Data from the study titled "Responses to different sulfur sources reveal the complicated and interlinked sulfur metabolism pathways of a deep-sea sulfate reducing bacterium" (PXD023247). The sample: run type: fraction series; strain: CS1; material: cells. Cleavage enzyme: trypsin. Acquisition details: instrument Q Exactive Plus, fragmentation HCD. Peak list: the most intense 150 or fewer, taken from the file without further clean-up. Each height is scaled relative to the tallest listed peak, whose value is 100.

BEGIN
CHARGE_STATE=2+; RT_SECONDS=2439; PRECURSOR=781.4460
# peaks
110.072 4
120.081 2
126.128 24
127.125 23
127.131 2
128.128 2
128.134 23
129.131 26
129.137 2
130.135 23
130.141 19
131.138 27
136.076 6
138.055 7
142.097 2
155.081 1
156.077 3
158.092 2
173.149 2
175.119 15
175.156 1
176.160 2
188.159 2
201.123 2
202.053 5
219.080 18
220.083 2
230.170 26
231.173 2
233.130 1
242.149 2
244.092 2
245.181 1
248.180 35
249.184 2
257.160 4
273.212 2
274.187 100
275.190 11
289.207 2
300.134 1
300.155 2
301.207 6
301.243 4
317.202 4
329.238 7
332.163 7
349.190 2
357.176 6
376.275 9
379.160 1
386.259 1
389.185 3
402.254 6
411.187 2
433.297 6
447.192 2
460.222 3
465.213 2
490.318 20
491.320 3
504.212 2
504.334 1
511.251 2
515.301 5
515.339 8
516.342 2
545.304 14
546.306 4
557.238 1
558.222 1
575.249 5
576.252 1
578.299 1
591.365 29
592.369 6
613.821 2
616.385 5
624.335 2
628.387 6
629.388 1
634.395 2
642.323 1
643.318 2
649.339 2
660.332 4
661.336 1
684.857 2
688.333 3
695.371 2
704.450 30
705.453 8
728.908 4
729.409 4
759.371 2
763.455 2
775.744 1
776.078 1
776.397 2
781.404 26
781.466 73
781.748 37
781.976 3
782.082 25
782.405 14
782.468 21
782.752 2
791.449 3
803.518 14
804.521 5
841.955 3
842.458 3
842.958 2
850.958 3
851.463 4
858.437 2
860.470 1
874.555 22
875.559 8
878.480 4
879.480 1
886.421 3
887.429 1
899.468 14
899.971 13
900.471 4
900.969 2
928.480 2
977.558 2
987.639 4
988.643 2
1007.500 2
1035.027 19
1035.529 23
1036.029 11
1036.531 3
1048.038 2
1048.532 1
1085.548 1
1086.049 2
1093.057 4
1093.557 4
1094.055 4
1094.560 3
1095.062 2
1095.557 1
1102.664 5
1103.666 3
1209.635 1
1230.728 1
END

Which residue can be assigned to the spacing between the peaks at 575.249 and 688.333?
Peak-to-peak difference 113.084; matches leucine or isoleucine (L/I), residue mass 113.084.

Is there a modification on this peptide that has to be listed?
Yes. Modification(s): oxidation on M2 and a TMT 6/10/11-plex tag on K13.

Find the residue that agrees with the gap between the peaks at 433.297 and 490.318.
A residue mass of 57.021, that of glycine (G), matches the observed gap of 57.021.

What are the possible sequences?
AM[+15.9949]LQDIAVLTGGK[+229.1629]
Confidence in the match: 0.99

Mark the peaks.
{"126.128": "reporter", "127.125": "reporter", "127.131": "reporter", "128.128": "reporter", "128.134": "reporter", "129.131": "reporter", "129.137": "reporter", "130.135": "reporter", "130.141": "reporter", "131.138": "reporter", "155.081": "b2-CH4SO", "219.080": "b2", "220.083": "b2 13C", "230.170": "tag ion", "231.173": "tag ion 13C", "300.155": "internal-DIA", "332.163": "b3", "357.176": "internal-LQD", "376.275": "y1", "389.185": "internal-M[+15.9949]LQ", "433.297": "y2", "460.222": "b4", "490.318": "y3", "491.320": "y3 13C", "504.212": "internal-M[+15.9949]LQD", "511.251": "b5-CH4SO", "557.238": "b5-H2O", "558.222": "b5-NH3", "575.249": "b5", "576.252": "b5 13C", "591.365": "y4", "592.369": "y4 13C", "624.335": "b6-CH4SO", "688.333": "b6", "695.371": "b7-CH4SO", "704.450": "y5", "705.453": "y5 13C", "759.371": "b7", "803.518": "y6", "804.521": "y6 13C", "858.437": "b8", "874.555": "y7", "875.559": "y7 13C", "987.639": "y8", "988.643": "y8 13C", "1102.664": "y9", "1103.666": "y9 13C", "1230.728": "y10"}

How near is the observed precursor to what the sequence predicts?
Calculated m/z 781.4447 implies an error of +1.7 ppm.

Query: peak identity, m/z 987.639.
Peak at m/z 987.639, assigned y8: the last 8 residues (IAVLTGGK), charge 1+.